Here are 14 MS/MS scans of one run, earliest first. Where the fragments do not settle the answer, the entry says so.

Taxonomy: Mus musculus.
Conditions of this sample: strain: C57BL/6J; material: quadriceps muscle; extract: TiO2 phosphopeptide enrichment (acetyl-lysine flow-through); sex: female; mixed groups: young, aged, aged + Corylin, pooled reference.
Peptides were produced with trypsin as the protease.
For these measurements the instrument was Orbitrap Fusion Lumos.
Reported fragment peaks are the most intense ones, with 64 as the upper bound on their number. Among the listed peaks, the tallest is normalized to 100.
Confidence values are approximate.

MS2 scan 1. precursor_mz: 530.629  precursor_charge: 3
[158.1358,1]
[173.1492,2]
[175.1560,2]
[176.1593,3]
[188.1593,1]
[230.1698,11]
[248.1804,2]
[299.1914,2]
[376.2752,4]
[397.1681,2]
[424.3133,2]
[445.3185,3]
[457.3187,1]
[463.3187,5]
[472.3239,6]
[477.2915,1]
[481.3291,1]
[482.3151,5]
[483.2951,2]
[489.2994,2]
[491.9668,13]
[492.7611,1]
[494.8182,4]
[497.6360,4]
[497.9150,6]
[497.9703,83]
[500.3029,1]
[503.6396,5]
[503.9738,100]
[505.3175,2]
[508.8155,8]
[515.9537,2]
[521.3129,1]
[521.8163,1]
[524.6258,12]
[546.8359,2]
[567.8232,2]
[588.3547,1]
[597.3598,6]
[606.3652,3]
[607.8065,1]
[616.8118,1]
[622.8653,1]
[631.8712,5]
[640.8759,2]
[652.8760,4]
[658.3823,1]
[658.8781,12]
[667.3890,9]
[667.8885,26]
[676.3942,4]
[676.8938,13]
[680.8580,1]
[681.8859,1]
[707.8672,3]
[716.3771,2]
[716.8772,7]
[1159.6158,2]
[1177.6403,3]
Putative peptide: (+229.16)-S(+79.97)TEK(+229.16)TEK(+229.16)
P(correct): 0.99
Organism: Mus musculus
Stretches of unproven order: none
Labelled peaks:
- y(1), 376.2752
- y(2), 505.3175
- y(3), 606.3652
- y(4)²⁺, 482.3151
- y(5)²⁺, 546.8359
- y(6)²⁺, 597.3598
- b(1), 397.1681
- b(4)²⁺, 492.7611
- b(6)²⁺, 607.8065
- y(3)-H2O, 588.3547
- precursor-H3PO4³⁺, 497.9703
- precursor-H2O³⁺, 524.6258
- whole tag, 230.1698

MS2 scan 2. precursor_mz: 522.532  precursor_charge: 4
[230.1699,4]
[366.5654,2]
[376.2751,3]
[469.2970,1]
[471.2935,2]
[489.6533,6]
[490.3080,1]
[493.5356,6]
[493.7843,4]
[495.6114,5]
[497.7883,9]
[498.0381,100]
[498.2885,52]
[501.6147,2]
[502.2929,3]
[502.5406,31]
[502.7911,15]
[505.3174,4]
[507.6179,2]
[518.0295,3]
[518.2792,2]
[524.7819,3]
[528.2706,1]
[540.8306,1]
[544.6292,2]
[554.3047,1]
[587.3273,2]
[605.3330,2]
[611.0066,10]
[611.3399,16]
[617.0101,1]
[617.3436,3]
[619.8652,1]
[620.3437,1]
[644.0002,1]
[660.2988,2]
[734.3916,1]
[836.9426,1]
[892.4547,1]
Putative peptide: (+229.16)-VAS(+79.97)K(+229.16)DRTGNDEK(+229.16)
P(correct): 0.99
Organism: Mus musculus
Stretches of unproven order: V1-S3, K4-D5, T7-G8
Labelled peaks:
- y(1), 376.2751
- y(2), 505.3174
- y(3), 620.3437
- y(4), 734.3916
- y(6), 892.4547
- y(7)²⁺, 524.7819
- y(9)³⁺, 507.6179
- b(10)³⁺, 528.2706
- b(3)-H3PO4, 469.2970
- b(5)-H3PO4²⁺, 471.2935
- precursor-H3PO4⁴⁺, 498.0381
- precursor-H2O⁴⁺, 518.0295
- precursor-NH3⁴⁺, 518.2792
- whole tag, 230.1699
- precursor-H3PO4⁴⁺+i, 498.2885

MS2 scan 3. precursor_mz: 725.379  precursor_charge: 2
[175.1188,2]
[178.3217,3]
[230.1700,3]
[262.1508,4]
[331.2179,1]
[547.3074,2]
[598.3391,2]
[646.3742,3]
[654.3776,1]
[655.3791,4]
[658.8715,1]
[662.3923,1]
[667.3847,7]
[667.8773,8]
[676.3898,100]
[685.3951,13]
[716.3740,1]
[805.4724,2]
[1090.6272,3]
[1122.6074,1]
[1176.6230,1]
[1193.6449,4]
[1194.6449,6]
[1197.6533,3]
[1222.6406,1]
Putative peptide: (+229.16)-TFS(+79.97)K(+229.16)GESR
P(correct): 0.95
Organism: Mus musculus
Stretches of unproven order: F2-S3, K4-E6
Labelled peaks:
- y(1), 175.1188
- y(2), 262.1508
- y(5), 805.4724
- b(1), 331.2179
- b(3)-H3PO4, 547.3074
- b(6)-H3PO4, 1090.6272
- precursor-H3PO4²⁺, 676.3898
- precursor-H2O²⁺, 716.3740
- whole tag, 230.1700

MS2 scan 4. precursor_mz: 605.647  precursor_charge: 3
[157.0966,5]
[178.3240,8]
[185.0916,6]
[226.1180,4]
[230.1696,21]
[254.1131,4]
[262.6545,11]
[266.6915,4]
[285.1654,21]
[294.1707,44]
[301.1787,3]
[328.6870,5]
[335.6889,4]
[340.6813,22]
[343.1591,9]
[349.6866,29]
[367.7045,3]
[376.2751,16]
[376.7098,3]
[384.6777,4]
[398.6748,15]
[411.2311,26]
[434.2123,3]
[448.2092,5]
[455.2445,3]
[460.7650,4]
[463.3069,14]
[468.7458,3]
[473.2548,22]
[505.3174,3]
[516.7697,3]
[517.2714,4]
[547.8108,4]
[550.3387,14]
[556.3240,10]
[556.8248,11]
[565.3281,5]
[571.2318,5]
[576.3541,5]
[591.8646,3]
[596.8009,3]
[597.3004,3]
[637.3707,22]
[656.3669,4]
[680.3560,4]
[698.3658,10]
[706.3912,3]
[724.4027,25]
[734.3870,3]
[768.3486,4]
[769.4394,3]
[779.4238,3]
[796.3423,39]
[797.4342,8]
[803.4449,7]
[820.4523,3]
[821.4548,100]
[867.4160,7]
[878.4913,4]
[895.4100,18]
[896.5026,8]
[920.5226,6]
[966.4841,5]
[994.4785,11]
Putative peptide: (+229.16)-SSS(+79.97)PQVVPSSSSK(+229.16)
P(correct): 0.75
Other possibilities: (+229.16)-SS(+79.97)SPQVVPSSSSK(+229.16) (prob. 0.20); (+229.16)-S(+79.97)SSPQVVPSSSSK(+229.16) (prob. 0.05)
The fragments leave the site open.
Organism: Mus musculus
Labelled peaks (best match):
- y(1), 376.2751
- y(2), 463.3069
- y(3), 550.3387
- y(4), 637.3707
- y(5), 724.4027
- y(6), 821.4548
- y(6)²⁺, 411.2311
- y(7), 920.5226
- y(7)²⁺, 460.7650
- b(3), 571.2318
- b(5), 796.3423
- b(6), 895.4100
- b(7), 994.4785
- y(5)-H2O, 706.3912
- y(6)-H2O, 803.4449
- y(9)-H2O²⁺, 565.3281
- b(3)-H3PO4, 473.2548
- b(5)-H3PO4, 698.3658
- b(6)-H3PO4, 797.4342
- b(7)-H3PO4, 896.5026
- a(5), 768.3486
- a(6), 867.4160
- a(7), 966.4841
- internal PS-CO, 157.0966
- internal PS, 185.0916
- internal PQ, 226.1180
- whole tag, 230.1696

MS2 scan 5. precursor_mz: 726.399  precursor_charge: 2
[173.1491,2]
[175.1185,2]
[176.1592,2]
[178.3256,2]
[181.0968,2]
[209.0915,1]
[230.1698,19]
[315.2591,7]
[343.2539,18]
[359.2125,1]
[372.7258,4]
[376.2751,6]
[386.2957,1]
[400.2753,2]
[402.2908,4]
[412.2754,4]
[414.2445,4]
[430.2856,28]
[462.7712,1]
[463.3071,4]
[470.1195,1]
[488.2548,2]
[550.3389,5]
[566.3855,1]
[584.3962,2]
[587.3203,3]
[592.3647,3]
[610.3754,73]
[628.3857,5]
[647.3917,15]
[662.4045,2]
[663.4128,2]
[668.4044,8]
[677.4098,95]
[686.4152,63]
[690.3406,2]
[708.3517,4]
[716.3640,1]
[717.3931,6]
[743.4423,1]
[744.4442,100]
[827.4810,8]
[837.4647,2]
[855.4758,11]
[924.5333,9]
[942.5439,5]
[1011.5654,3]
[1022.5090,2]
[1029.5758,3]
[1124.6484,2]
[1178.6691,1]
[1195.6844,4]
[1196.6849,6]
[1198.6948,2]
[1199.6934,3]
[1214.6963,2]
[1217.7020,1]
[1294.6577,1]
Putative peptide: (+229.16)-LSPT(+79.97)PPSSK(+229.16)
P(correct): 0.99
Organism: Mus musculus
Stretches of unproven order: P3-T4
Labelled peaks:
- y(1), 376.2751
- y(2), 463.3071
- y(3), 550.3389
- y(4), 647.3917
- y(5), 744.4442
- y(5)²⁺, 372.7258
- y(7), 1022.5090
- b(1), 343.2539
- b(2), 430.2856
- b(4), 708.3517
- y(6)-H3PO4, 827.4810
- y(6)-H3PO4²⁺, 414.2445
- y(7)-H3PO4, 924.5333
- y(7)-H3PO4²⁺, 462.7712
- y(8)-H3PO4, 1011.5654
- b(2)-H2O, 412.2754
- b(4)-H3PO4, 610.3754
- b(4)-H2O, 690.3406
- a(1), 315.2591
- a(2), 402.2908
- precursor-H3PO4²⁺, 677.4098
- precursor-H2O²⁺, 717.3931
- whole tag, 230.1698

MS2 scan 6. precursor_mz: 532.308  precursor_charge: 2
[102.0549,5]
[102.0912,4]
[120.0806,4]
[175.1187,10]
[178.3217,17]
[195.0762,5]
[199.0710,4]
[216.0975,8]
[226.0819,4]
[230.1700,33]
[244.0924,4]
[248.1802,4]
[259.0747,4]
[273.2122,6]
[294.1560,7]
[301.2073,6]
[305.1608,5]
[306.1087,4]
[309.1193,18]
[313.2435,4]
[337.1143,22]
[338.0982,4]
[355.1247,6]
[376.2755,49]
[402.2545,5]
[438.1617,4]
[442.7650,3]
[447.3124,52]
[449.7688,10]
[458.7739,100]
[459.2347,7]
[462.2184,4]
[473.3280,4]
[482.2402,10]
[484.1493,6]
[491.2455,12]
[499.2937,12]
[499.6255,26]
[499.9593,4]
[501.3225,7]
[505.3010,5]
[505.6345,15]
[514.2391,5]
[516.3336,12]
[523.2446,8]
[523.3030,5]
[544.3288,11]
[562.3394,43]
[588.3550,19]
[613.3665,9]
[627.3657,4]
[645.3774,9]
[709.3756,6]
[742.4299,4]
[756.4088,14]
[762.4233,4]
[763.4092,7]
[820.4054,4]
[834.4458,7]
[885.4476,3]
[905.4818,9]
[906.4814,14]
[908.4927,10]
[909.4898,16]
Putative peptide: (+229.16)-ATVSPGRF
P(correct): 0.90
Organism: Mus musculus
Stretches of unproven order: P5-G6
Labelled peaks:
- y(7), 763.4092
- b(1), 301.2073
- b(2), 402.2545
- b(3), 501.3225
- b(4), 588.3550
- b(6), 742.4299
- b(7)²⁺, 449.7688
- y(2)-NH3, 305.1608
- y(4)-NH3, 459.2347
- a(1), 273.2122
- a(3), 473.3280
- precursor-H2O²⁺, 523.3030
- immonium F, 120.0806
- whole tag, 230.1700

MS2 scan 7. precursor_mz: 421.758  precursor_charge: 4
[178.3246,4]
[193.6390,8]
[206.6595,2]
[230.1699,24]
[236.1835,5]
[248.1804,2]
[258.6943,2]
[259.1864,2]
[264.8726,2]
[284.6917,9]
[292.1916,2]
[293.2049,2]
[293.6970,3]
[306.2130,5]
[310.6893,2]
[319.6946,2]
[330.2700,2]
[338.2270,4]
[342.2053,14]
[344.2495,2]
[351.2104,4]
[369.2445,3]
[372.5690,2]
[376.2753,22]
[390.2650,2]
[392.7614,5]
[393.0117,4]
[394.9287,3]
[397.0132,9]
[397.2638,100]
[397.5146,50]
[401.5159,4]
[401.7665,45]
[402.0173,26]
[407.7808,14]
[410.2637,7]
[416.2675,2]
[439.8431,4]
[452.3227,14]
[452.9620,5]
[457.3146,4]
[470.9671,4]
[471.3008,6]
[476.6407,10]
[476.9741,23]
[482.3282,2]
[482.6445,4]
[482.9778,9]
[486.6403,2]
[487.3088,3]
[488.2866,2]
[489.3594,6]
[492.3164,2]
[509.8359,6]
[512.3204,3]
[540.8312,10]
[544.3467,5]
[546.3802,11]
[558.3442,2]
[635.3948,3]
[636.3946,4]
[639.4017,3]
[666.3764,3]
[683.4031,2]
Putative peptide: (+229.16)-RLS(+79.97)DK(+229.16)GLK(+229.16)
P(correct): 0.99
Organism: Mus musculus
Stretches of unproven order: L2-S3
Labelled peaks:
- y(1), 376.2753
- y(2), 489.3594
- y(3), 546.3802
- y(4)²⁺, 452.3227
- y(5)²⁺, 509.8359
- b(1)²⁺, 193.6390
- y(6)-H3PO4²⁺, 544.3467
- b(2)-NH3, 482.3282
- b(3)-H3PO4²⁺, 284.6917
- b(4)-H3PO4, 683.4031
- b(4)-H3PO4²⁺, 342.2053
- precursor-H3PO4⁴⁺, 397.2638
- whole tag, 230.1699
- precursor-H3PO4⁴⁺+i, 397.5146

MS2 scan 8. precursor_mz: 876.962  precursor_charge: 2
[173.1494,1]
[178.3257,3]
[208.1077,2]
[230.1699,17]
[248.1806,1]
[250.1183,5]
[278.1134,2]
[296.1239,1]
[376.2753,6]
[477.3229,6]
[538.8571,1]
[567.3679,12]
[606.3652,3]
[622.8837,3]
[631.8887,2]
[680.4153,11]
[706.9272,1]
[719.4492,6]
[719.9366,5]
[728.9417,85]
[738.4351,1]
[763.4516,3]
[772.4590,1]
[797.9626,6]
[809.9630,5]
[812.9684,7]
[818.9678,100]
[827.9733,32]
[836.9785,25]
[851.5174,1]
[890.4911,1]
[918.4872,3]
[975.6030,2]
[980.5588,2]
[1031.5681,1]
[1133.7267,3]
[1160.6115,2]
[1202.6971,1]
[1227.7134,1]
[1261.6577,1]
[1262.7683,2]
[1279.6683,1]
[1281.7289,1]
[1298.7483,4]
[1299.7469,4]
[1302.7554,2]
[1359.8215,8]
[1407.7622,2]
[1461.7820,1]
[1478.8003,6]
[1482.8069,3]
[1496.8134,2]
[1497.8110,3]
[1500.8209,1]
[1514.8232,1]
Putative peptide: (+42.01)-SS(+79.97)PPEGK(+229.16)LETK(+229.16)
P(correct): 0.85
Other possibilities: (+42.01)-S(+79.97)SPPEGK(+229.16)LETK(+229.16) (prob. 0.15)
The fragments leave the site open.
Organism: Mus musculus
Stretches of unproven order: S1-S2
Labelled peaks (best match):
- y(1), 376.2753
- y(2), 477.3229
- y(3), 606.3652
- y(4), 719.4492
- y(5)²⁺, 538.8571
- y(6), 1133.7267
- y(6)²⁺, 567.3679
- y(7), 1262.7683
- y(7)²⁺, 631.8887
- y(8), 1359.8215
- y(8)²⁺, 680.4153
- y(9)²⁺, 728.9417
- y(7)-H2O²⁺, 622.8837
- y(9)-H2O²⁺, 719.9366
- y(10)-H3PO4²⁺, 763.4516
- b(3)-H3PO4, 296.1239
- b(10)-H3PO4, 1279.6683
- precursor-H3PO4²⁺, 827.9733
- internal PPEGK(+229.16), 738.4351
- internal PPEGK(+229.16)L, 851.5174
- whole tag, 230.1699

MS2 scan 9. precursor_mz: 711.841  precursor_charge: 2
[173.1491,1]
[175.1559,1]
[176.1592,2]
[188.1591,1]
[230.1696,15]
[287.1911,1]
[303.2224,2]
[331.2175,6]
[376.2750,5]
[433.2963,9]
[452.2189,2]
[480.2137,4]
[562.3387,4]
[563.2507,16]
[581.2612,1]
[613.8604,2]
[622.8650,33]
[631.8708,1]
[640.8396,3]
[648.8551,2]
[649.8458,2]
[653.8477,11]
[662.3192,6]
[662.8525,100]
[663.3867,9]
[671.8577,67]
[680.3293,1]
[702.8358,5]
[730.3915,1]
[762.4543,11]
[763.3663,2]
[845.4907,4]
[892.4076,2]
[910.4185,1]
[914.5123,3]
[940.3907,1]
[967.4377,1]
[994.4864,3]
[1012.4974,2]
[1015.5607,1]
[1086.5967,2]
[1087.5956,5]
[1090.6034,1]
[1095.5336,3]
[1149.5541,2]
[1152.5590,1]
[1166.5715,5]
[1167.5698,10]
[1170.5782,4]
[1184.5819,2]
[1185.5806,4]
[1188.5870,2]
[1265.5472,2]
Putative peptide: (+229.16)-TC(+45.99)T(+79.97)VTEGK(+229.16)
P(correct): 0.95
Organism: Mus musculus
Stretches of unproven order: none
Labelled peaks:
- y(1), 376.2750
- y(2), 433.2963
- y(3), 562.3387
- y(4), 663.3867
- y(5), 762.4543
- b(1), 331.2175
- b(2), 480.2137
- y(6)-H3PO4, 845.4907
- y(7)-H3PO4, 994.4864
- b(3)-H3PO4, 563.2507
- b(4)-H3PO4, 662.3192
- b(5)-H3PO4, 763.3663
- b(6)-H3PO4, 892.4076
- a(1), 303.2224
- a(2), 452.2189
- precursor-H3PO4²⁺, 662.8525
- precursor-H2O²⁺, 702.8358
- whole tag, 230.1696

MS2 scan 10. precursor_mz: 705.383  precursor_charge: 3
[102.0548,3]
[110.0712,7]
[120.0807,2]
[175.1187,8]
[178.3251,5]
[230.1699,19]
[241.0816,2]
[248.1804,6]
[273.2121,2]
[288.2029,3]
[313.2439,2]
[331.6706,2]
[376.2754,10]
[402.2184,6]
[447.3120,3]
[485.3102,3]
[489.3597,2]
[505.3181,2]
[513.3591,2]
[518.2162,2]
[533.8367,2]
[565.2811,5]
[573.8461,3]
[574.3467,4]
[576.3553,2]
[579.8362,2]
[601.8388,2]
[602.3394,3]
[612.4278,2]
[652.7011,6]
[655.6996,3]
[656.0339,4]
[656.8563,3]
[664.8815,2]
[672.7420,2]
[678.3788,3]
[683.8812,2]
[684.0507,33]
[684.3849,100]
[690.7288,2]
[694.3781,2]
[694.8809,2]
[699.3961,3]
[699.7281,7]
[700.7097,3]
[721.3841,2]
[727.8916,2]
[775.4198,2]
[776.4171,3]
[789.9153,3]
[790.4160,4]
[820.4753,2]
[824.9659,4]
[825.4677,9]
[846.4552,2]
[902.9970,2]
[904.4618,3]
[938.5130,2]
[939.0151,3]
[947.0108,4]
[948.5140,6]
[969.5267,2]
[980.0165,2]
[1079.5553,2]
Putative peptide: (+229.16)-GDYPLEAVRM(+15.99)QHLIAR
P(correct): 0.90
Organism: Mus musculus
Stretches of unproven order: G1-D2, P4-L5, A7-A15
Labelled peaks:
- y(1), 175.1187
- b(2), 402.2184
- b(3), 565.2811
- b(5), 775.4198
- b(6), 904.4618
- y(7)-CH4SO, 820.4753
- precursor-CH4SO³⁺, 684.0507
- immonium E, 102.0548
- immonium H, 110.0712
- whole tag, 230.1699

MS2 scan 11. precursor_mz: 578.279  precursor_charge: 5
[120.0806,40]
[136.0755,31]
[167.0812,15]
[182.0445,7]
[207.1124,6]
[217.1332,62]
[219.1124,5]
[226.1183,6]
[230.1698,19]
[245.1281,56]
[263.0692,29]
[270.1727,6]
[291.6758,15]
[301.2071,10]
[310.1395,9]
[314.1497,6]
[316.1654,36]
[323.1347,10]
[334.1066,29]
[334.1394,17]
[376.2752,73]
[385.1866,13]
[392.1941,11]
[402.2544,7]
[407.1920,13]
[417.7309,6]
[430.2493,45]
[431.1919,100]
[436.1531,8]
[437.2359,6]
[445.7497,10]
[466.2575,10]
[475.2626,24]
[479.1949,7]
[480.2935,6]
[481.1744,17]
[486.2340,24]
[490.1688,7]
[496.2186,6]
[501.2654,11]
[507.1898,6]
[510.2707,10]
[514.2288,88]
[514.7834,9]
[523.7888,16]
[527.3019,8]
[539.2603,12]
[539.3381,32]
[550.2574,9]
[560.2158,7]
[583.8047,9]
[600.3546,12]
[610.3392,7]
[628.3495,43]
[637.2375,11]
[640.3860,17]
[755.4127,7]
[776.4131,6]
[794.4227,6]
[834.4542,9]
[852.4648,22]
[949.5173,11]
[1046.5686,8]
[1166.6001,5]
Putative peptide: (+229.16)-AEPTPS(+79.97)PQFPFADM(+15.99)PPPDTYK(+229.16)
P(correct): 0.98
Organism: Mus musculus
Stretches of unproven order: P5-M14
Labelled peaks:
- y(1), 376.2752
- y(2), 539.3381
- y(2)²⁺, 270.1727
- y(3), 640.3860
- y(4), 755.4127
- y(5), 852.4648
- y(6), 949.5173
- y(6)²⁺, 475.2626
- y(7), 1046.5686
- y(7)²⁺, 523.7888
- b(1), 301.2071
- b(2), 430.2493
- b(3), 527.3019
- b(4), 628.3495
- y(5)-H2O, 834.4542
- y(5)-H2O²⁺, 417.7309
- y(6)-H2O²⁺, 466.2575
- y(7)-H2O²⁺, 514.7834
- b(4)-H2O, 610.3392
- b(6)-H3PO4, 794.4227
- b(9)-H3PO4, 1166.6001
- a(2), 402.2544
- a(4), 600.3546
- internal PPD, 310.1395
- internal PFA, 316.1654
- internal ADM(+15.99), 334.1066
- internal FAD, 334.1394
- internal FPF, 392.1941
- internal PPPD, 407.1920
- internal PFAD, 431.1919
- internal FADM(+15.99), 481.1744
- internal PS(+79.97)PQ, 490.1688
- internal PS(+79.97)PQF, 637.2375
- immonium F, 120.0806
- immonium Y, 136.0755
- whole tag, 230.1698

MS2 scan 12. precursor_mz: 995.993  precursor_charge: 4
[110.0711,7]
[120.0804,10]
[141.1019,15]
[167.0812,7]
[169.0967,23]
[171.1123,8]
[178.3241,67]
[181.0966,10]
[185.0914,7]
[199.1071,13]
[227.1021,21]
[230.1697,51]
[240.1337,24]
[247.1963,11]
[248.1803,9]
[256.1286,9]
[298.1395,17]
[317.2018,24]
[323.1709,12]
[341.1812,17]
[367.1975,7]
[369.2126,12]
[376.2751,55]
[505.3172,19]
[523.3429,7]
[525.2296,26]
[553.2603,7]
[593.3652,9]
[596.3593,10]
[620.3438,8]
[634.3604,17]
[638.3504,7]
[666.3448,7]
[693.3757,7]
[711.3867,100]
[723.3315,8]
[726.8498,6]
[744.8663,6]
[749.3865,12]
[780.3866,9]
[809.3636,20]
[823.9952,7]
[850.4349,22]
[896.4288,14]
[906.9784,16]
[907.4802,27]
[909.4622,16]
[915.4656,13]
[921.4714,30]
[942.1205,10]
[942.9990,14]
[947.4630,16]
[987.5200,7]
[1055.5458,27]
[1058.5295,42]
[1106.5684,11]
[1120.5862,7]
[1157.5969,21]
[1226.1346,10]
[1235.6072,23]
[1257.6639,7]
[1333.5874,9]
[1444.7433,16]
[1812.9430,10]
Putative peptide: (+229.16)-SPLS(+79.97)DPPSQDPTPAATPEAPSAISTVVHATDEEK(+229.16)
P(correct): 0.85
Organism: Mus musculus
Stretches of unproven order: P2-D5, P6-D10, P11-T16, P17-A19, P20-I23, S24-V26
Labelled peaks:
- y(1), 376.2751
- y(2), 505.3172
- y(3), 634.3604
- y(4), 749.3865
- y(5), 850.4349
- y(6), 921.4714
- y(7), 1058.5295
- y(8), 1157.5969
- y(11), 1444.7433
- y(15), 1812.9430
- y(15)²⁺, 906.9784
- y(18)²⁺, 1055.5458
- b(1), 317.2018
- b(5), 809.3636
- b(10), 1333.5874
- b(4)-H3PO4, 596.3593
- b(5)-H3PO4, 711.3867
- b(9)-H3PO4, 1120.5862
- b(10)-H3PO4, 1235.6072
- internal PA-CO, 141.1019
- internal PS-H2O, 167.0812
- internal PA, 169.0967
- internal PT-CO, 171.1123
- internal PT-H2O, 181.0966
- internal PS, 185.0914
- internal PT, 199.1071
- internal PE, 227.1021
- internal PAA, 240.1337
- internal APS, 256.1286
- internal PEA, 298.1395
- internal TPAA, 341.1812
- internal PTPA, 367.1975
- internal PSAI, 369.2126
- internal PPSQD, 525.2296
- internal PEAPSA, 553.2603
- immonium H, 110.0711
- whole tag, 230.1697
- y(15)²⁺+i, 907.4802

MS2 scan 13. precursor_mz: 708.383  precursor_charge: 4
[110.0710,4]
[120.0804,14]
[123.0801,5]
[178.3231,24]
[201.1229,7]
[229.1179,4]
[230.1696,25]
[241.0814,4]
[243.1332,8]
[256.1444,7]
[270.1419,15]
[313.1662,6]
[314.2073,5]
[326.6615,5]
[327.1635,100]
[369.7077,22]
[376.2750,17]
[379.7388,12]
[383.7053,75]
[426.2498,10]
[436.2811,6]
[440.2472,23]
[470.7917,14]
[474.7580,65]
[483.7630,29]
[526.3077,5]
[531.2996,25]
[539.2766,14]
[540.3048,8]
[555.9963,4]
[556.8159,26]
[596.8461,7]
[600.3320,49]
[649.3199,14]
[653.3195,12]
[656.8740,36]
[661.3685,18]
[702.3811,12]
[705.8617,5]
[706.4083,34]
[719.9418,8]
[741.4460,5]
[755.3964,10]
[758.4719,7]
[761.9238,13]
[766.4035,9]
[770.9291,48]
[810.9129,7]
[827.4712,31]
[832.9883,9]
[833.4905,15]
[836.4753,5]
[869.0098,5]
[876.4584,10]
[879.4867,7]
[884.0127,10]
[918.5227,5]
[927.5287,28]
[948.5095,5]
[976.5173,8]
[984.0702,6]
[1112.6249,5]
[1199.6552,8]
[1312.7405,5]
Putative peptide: (+229.16)-DGHNLISLLEVLSGDS(+79.97)LPREK(+229.16)
P(correct): 0.99
Organism: Mus musculus
Stretches of unproven order: D1-H3, S13-S16, P18-E20
Labelled peaks:
- y(1), 376.2750
- y(4), 758.4719
- y(4)²⁺, 379.7388
- y(5)²⁺, 436.2811
- y(9)²⁺, 649.3199
- y(10)²⁺, 705.8617
- y(11)²⁺, 755.3964
- y(13)²⁺, 876.4584
- y(15)²⁺, 976.5173
- b(3), 539.2766
- b(3)²⁺, 270.1419
- b(4), 653.3195
- b(4)²⁺, 327.1635
- b(5), 766.4035
- b(5)²⁺, 383.7053
- b(6), 879.4867
- b(6)²⁺, 440.2472
- b(7)²⁺, 483.7630
- b(8)²⁺, 540.3048
- b(9)²⁺, 596.8461
- b(10)²⁺, 661.3685
- y(4)-NH3, 741.4460
- y(6)-H3PO4²⁺, 470.7917
- y(8)-H3PO4, 1112.6249
- y(8)-H3PO4²⁺, 556.8159
- y(9)-H3PO4, 1199.6552
- y(9)-H3PO4²⁺, 600.3320
- y(10)-H3PO4, 1312.7405
- y(10)-H3PO4²⁺, 656.8740
- y(11)-H3PO4²⁺, 706.4083
- y(12)-H3PO4²⁺, 770.9291
- y(12)-H2O²⁺, 810.9129
- y(13)-H3PO4²⁺, 827.4712
- y(14)-H3PO4²⁺, 884.0127
- y(15)-H3PO4²⁺, 927.5287
- y(16)-H3PO4²⁺, 984.0702
- b(7)-H2O, 948.5095
- b(7)-H2O²⁺, 474.7580
- b(8)-H2O²⁺, 531.2996
- internal IS, 201.1229
- internal EV, 229.1179
- internal LE, 243.1332
- internal LIS, 314.2073
- immonium H, 110.0710
- whole tag, 230.1696

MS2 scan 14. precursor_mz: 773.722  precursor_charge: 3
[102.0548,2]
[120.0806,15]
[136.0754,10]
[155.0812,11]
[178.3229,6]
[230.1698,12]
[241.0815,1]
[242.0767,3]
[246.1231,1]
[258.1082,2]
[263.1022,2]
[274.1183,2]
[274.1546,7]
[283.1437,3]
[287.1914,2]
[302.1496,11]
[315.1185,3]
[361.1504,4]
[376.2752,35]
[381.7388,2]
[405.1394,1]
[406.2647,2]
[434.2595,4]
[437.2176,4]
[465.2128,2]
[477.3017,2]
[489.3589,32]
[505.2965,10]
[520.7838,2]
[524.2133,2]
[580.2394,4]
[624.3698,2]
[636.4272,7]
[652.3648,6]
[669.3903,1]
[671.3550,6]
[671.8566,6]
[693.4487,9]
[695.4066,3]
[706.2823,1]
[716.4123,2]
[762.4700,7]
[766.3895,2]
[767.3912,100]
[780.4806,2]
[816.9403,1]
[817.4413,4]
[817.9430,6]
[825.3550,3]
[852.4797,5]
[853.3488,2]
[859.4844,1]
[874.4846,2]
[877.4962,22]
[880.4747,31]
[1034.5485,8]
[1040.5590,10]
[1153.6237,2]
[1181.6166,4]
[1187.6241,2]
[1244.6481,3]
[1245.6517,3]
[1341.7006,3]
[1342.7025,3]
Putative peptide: (+229.16)-GFAFDIPGFYDS(+79.97)GFLK(+229.16)
P(correct): 0.99
Organism: Mus musculus
Stretches of unproven order: P7-G8, Y10-S12
Labelled peaks:
- y(1), 376.2752
- y(2), 489.3589
- y(3), 636.4272
- y(4), 693.4487
- b(1), 287.1914
- b(2), 434.2595
- b(3), 505.2965
- b(4), 652.3648
- b(5), 767.3912
- b(6), 880.4747
- b(8), 1034.5485
- b(9), 1181.6166
- y(5)-H3PO4, 762.4700
- y(5)-H3PO4²⁺, 381.7388
- y(6)-H3PO4, 877.4962
- y(7)-H3PO4, 1040.5590
- y(7)-H3PO4²⁺, 520.7838
- y(8)-H3PO4, 1187.6241
- y(9)-H3PO4, 1244.6481
- y(10)-H3PO4, 1341.7006
- y(10)-H3PO4²⁺, 671.3550
- a(2), 406.2647
- a(3), 477.3017
- a(4), 624.3698
- a(6), 852.4797
- a(9), 1153.6237
- internal PG, 155.0812
- internal FD, 263.1022
- internal PGF, 302.1496
- internal PGFY, 465.2128
- internal PGFYD, 580.2394
- immonium F, 120.0806
- immonium Y, 136.0754
- whole tag, 230.1698
- y(10)-H3PO4²⁺+i, 671.8566
- y(9)-H3PO4+i, 1245.6517
- y(10)-H3PO4+i, 1342.7025